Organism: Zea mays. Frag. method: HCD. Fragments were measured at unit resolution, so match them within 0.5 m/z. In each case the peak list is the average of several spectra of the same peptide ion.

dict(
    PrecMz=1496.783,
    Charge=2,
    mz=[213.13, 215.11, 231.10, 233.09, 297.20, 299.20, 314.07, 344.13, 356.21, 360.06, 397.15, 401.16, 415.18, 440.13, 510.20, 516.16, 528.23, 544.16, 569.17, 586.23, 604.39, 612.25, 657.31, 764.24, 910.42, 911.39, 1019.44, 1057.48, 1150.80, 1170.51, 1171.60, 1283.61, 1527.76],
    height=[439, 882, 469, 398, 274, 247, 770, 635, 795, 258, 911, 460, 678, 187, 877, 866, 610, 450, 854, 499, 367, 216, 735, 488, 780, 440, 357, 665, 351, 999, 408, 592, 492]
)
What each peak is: {"y7": 910.42, "y8 +F": 1057.48, "y9 +L": 1170.51, "y10 +I": 1283.61, "b3 +ELL": 356.21, "b5 +FT": 604.39, "b5-H2O": 586.23, "b6-H2O": 657.31, "a2": 215.11, "y7 isotope": 911.39, "y9 isotope": 1171.60}
Sequence: ELLFTAPGVFDYLSGVILFEETLYQK
Conf.: strong
Intensity explained: 39%; Bond coverage: 6 of 25